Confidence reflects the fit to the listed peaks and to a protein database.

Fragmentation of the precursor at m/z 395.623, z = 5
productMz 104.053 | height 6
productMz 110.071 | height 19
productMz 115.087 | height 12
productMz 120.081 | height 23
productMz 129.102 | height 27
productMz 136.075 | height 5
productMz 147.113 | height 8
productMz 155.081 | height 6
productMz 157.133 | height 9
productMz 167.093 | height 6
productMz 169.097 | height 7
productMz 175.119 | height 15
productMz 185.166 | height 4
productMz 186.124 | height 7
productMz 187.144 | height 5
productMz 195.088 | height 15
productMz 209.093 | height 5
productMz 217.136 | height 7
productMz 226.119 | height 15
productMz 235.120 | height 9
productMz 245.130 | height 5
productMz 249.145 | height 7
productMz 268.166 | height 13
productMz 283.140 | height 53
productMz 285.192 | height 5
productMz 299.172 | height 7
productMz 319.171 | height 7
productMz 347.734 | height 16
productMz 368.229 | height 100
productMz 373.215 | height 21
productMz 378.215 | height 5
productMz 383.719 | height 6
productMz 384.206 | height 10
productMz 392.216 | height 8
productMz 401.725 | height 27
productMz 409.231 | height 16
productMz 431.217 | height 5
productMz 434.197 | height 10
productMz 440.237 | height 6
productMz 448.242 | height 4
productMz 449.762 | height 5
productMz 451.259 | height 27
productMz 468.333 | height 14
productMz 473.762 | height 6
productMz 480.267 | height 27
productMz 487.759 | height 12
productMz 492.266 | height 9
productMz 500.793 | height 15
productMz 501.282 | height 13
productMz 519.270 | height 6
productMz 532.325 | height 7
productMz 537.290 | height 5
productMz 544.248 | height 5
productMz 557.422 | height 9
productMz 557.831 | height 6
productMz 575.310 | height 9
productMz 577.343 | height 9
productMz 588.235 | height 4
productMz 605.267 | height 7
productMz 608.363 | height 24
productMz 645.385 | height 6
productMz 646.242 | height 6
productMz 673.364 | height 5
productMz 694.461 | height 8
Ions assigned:
175.119: y1 +R
409.231: y3 +PH
480.267: y4 +A
608.363: y5 +K
373.215: y6++ +H
249.145: y6+++
401.725: y7++ +G
451.259: y8++ +V
500.793: y9++ +V
431.217: b7++
487.759: b8++ +L
537.290: b9++ +V
226.119: b2-H2O
392.216: parent-NH3^5
104.053: immonium M
110.071: immonium H
120.081: immonium F
Candidate: DKNKPFMLVVGHKAPHR, 0.99
Formula: C89H144N28O21S
Bonds covered: 9 of 16
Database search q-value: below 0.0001
Protein: Sulfatase (Amuc_1033, B2UQX4)
Residues: 206-222
Species: Akkermansia muciniphila
Precursor neutral mass: 1973.079 Da
Order not fixed by the main ion series: D1-M7, P15-H16

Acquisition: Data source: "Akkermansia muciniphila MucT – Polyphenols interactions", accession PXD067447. Sample from Akkermansia muciniphila ATCC BAA-835. Digestion was done with trypsin. Recorded with HCD fragmentation (instrument: Orbitrap Exploris 480).